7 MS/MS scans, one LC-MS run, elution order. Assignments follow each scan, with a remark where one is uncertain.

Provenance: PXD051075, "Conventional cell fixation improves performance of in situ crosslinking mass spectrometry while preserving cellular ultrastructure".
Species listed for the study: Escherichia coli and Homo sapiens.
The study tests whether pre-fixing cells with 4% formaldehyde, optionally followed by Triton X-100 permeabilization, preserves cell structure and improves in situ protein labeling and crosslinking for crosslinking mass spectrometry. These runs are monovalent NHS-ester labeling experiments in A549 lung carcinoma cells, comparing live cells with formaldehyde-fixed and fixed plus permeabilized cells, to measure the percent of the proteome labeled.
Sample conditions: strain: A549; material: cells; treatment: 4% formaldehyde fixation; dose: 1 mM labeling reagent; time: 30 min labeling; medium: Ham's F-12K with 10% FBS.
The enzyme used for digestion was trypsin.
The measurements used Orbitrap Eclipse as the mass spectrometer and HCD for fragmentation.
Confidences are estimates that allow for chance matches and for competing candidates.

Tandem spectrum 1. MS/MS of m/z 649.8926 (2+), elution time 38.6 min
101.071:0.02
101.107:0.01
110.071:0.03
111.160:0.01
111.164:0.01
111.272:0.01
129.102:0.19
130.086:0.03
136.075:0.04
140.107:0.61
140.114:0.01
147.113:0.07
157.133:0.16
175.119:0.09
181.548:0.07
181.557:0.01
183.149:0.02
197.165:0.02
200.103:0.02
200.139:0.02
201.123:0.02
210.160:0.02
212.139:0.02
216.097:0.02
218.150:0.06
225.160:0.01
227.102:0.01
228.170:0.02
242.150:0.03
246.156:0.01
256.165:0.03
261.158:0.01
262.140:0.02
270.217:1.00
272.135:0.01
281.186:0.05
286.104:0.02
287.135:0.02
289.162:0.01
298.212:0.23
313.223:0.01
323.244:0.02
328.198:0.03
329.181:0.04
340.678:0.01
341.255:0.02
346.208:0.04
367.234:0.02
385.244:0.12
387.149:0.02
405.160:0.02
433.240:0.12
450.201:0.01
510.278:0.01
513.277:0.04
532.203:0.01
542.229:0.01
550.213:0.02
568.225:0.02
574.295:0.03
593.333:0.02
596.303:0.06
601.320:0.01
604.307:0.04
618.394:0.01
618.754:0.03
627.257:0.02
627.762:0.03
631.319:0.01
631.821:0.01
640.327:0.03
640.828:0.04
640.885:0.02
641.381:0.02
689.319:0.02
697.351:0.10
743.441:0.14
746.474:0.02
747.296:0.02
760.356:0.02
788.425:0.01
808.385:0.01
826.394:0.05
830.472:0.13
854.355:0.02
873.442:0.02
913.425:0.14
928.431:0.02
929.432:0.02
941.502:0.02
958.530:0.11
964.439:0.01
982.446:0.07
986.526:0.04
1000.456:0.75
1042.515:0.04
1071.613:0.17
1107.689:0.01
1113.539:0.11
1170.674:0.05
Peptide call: KVLQSPATTVVR - 90%
Marked peaks: 1071.613 y10, 743.441 y7, 830.472 y8, 958.530 y9, 175.119 y1, 1170.674 y11, 641.381 p-NH3++, 941.502 y9-NH3, 640.885 p-H2O++, 101.071 Imm-Q, 228.170 b2, 341.255 b3, 323.244 b3-H2O, 210.160 b2-H2O, 101.107 a1

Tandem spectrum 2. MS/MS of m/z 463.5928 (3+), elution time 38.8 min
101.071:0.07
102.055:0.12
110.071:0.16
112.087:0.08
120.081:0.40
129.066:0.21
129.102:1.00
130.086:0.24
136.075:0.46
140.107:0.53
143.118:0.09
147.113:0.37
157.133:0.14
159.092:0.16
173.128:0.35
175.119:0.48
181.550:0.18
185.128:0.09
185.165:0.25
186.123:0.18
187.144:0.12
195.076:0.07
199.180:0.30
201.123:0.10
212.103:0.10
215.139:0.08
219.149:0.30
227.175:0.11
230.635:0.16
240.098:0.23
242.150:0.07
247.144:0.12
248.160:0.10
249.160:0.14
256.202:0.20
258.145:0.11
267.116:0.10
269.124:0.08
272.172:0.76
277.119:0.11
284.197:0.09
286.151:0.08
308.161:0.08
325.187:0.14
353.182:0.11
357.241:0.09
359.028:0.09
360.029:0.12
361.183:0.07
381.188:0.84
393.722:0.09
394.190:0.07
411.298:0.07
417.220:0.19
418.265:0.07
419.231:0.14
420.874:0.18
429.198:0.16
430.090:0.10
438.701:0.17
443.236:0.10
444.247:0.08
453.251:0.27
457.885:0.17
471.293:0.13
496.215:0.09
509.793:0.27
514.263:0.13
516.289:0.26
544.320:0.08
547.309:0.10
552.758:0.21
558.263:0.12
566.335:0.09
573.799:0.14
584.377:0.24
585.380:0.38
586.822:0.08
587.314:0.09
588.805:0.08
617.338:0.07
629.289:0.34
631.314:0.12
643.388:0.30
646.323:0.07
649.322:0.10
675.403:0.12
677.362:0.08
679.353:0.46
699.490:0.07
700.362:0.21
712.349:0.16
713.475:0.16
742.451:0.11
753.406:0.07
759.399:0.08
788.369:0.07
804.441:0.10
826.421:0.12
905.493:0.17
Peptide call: EQILTEKEVATK - 90%
Marked peaks: 129.102 y1-H2O, 147.113 y1, 509.793 y9++, 453.251 y8++, 130.086 y1-NH3, 240.098 b2-H2O, 905.493 y8, 675.403 y6, 102.055 a1, 353.182 b3-H2O, 804.441 y7, 248.160 y2, 201.123 y4-NH3++, 547.309 y5, 393.722 y7-H2O++, 566.335 y10++, 444.247 y8-H2O++, 101.071 Imm-Q, 418.265 y4

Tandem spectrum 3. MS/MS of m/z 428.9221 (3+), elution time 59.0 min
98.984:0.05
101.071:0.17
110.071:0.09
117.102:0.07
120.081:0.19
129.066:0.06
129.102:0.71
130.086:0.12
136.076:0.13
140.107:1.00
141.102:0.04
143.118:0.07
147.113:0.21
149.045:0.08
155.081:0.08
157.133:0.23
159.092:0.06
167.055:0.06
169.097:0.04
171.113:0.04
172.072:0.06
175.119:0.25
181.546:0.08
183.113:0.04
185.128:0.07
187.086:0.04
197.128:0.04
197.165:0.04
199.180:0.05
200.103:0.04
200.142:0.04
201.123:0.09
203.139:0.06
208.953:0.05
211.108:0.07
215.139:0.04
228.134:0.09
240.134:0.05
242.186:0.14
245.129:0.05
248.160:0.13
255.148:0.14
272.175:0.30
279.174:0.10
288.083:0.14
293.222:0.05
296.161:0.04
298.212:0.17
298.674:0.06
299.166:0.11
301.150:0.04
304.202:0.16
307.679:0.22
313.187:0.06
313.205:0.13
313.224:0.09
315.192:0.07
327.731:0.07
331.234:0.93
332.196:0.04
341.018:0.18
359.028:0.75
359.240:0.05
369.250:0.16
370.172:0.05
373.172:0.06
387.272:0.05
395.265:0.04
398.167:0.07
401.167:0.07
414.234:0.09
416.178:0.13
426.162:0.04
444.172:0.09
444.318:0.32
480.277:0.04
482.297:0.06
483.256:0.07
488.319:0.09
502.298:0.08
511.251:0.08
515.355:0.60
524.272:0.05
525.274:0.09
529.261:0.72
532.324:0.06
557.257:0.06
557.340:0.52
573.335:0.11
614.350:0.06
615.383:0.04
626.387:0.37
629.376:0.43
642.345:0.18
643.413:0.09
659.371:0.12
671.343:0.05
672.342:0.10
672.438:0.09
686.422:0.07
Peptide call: ELGGTALQVAVVK - 90%
Marked peaks: 529.261 b6, 129.102 y1-H2O, 515.355 y5, 626.387 y6-NH3, 147.113 y1, 642.345 b7, 101.071 Imm-Q, 130.086 y1-NH3, 643.413 y6, 511.251 b6-H2O, 614.350 a7, 215.139 a2

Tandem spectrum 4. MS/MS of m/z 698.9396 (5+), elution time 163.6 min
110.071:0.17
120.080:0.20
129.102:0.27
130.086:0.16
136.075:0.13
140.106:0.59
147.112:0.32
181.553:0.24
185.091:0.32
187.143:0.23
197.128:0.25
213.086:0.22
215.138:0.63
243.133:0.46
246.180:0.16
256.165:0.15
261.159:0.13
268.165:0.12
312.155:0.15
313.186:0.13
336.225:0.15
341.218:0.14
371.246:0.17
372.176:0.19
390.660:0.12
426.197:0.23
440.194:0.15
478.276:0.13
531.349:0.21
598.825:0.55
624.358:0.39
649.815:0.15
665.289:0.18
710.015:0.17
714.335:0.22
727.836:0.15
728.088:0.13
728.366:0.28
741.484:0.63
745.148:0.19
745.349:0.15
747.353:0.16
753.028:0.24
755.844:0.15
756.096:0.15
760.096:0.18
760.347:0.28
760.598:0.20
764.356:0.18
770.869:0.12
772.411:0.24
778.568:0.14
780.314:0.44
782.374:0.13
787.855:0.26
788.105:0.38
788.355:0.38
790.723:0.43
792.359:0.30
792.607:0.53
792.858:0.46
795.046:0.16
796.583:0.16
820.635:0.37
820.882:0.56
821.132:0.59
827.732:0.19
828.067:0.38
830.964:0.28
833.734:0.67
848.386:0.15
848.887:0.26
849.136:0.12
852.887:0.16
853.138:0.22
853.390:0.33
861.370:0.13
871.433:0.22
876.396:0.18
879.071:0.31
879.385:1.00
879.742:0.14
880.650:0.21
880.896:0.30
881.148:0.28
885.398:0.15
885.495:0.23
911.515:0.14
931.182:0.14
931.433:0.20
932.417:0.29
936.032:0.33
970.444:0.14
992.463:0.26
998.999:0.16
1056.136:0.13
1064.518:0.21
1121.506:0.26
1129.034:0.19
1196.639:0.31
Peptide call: DPTVHDDVLELEMDELNRHEC(cam)MAPLTALVK - 90%
Marked peaks: 879.385 b8, 833.734 y21+++, 741.484 y7, 780.314 b7, 790.723 y20+++, 147.112 y1, 185.091 a2, 129.102 y1-H2O, 992.463 b9, 1121.506 b10, 753.028 y19+++, 213.086 b2, 871.433 y22+++, 531.349 y5, 1064.518 y18++, 1129.034 y19++, 372.176 int ELE, 665.289 b6, 371.246 y7++, 110.071 Imm-H, 710.015 y18+++, 998.999 y17++, 130.086 y1-NH3, 246.180 y2, 440.194 b8++, 861.370 b8-H2O, 390.660 b7++

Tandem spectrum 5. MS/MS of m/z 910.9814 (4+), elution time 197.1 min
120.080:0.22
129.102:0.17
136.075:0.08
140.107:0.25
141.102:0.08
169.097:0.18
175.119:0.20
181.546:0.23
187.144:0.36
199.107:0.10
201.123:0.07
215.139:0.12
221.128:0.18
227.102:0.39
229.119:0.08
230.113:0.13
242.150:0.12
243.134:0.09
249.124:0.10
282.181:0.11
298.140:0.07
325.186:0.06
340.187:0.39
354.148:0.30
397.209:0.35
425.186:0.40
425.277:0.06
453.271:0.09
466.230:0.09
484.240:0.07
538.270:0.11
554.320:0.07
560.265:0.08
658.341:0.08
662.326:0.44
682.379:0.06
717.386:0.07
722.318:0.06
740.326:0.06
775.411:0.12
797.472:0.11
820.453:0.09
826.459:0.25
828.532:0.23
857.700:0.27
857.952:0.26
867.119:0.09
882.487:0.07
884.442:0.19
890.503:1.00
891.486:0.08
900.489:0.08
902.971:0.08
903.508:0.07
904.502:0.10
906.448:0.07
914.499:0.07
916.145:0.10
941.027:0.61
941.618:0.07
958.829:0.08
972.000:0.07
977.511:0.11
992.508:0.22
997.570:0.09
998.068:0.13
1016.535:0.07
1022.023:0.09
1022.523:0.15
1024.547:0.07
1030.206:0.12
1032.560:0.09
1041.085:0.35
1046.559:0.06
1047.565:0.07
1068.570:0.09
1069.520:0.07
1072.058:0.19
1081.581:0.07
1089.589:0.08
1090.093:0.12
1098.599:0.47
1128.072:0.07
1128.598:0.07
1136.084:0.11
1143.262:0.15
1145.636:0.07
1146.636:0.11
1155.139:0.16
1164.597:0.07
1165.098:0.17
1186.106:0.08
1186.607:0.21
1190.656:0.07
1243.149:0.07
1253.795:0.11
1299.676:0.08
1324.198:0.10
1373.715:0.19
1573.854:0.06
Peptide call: TLPELITQFNLTQVTC(cam)HSALLDLEKLPEFNR - 90%
Marked peaks: 662.326 y5, 187.144 a2, 120.080 Imm-F, 1186.607 y20++ isotope, 175.119 y1, 1022.523 y17++ isotope, 215.139 b2, 775.411 y6, 1032.560 y8, 1022.023 y17++, 1186.106 y20++, 1299.676 y22++, 891.486 y15++, 1128.598 y9-NH3, 1145.636 y9, 554.320 b5, 903.508 y7, 882.487 y15-H2O++

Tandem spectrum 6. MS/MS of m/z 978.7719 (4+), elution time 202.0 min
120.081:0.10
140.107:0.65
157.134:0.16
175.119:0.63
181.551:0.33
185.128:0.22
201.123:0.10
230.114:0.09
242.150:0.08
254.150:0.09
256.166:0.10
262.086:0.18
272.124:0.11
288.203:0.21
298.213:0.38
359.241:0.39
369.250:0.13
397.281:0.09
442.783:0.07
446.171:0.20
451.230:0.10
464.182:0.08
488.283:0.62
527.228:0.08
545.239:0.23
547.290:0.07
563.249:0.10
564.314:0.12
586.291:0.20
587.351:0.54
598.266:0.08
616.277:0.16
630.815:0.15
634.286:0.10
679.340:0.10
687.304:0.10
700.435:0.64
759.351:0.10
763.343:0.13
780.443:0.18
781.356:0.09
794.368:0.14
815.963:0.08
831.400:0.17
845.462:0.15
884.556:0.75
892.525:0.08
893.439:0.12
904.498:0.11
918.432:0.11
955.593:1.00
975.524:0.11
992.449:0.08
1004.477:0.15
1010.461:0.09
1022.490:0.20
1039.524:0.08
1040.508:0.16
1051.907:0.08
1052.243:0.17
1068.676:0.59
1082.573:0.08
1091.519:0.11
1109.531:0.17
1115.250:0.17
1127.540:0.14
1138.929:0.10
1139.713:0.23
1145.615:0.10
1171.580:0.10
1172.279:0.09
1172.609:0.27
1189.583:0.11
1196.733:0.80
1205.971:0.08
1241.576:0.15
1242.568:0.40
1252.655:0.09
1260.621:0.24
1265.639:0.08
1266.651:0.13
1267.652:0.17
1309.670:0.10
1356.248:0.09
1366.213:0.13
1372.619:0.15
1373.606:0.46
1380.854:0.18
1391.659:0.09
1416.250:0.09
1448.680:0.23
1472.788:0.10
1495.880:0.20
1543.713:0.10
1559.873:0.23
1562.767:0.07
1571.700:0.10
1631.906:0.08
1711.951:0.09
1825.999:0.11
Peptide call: AEAEEKTPLLVLDDVELMPRPLLDELHGFLQPQR - 60%
Marked peaks: 175.119 y1, 1052.243 y27+++ isotope, 845.462 y7, 1366.213 y23++, 272.124 b3, 759.351 b7, 120.081 Imm-F, 1309.670 y22++, 1082.573 b10, 1051.907 y27+++

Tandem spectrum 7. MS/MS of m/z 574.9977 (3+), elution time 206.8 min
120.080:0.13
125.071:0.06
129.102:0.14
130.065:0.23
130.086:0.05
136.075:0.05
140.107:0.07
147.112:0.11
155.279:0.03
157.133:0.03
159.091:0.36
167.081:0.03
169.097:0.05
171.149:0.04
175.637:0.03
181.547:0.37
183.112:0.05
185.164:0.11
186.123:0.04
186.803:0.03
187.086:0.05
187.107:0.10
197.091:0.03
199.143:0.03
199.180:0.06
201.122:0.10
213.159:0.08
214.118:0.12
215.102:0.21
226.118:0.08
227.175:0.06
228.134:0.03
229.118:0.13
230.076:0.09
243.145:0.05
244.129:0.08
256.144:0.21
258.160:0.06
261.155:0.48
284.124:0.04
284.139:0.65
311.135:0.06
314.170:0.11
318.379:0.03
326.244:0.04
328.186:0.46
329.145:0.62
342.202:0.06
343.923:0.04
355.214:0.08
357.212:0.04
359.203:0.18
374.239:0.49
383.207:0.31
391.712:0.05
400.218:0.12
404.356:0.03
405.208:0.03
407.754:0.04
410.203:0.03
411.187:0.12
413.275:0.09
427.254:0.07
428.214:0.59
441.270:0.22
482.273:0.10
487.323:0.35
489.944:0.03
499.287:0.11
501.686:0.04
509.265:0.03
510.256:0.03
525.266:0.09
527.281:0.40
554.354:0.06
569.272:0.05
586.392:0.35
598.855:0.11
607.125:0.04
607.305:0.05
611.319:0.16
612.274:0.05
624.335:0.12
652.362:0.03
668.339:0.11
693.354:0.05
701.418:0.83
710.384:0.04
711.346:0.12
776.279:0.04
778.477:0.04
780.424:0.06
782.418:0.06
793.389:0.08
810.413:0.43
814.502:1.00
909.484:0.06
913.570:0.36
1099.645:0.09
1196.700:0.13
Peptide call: VNDVVPWVLDVILNK - 99%
Marked peaks: 814.502 y7, 701.418 y6, 284.139 int PW, 329.145 b3, 428.214 b4, 374.239 y3, 261.155 y2, 328.186 int VLD, 810.413 b7, 527.281 b5, 159.091 Imm-W, 913.570 y8, 487.323 y4, 586.392 y5, 383.207 int VPW, 441.270 int LDVI, 215.102 int DV, 256.144 int PW-CO, 611.319 int PWVLD, 129.102 y1-H2O, 1196.700 y10, 229.118 int LD, 214.118 b2, 624.335 b6, 411.187 b4-NH3, 400.218 a4, 598.855 y10++, 499.287 a5, 185.164 int VL-CO, 147.112 y1, 314.170 int DVV, 201.122 int LD-CO, 482.273 int VVPW, 187.107 int DV-CO, 230.076 int ND, 1099.645 y9, 244.129 y2-NH3, 213.159 int VL, 793.389 b7-NH3, 427.254 int VLDV, 909.484 b8, 227.175 int IL, 199.180 int IL-CO, 782.418 a7, 311.135 b3-H2O, 243.145 y2-H2O, 130.086 y1-NH3, 607.305 b6-NH3, 357.212 y3-NH3, 407.754 y7++, 171.149 int VV-CO, 710.384 int PWVLDV, 186.123 a2, 326.244 int VIL, 510.256 b5-NH3, 197.091 b2-NH3, 228.134 int LN, 410.203 b4-H2O, 199.143 int VV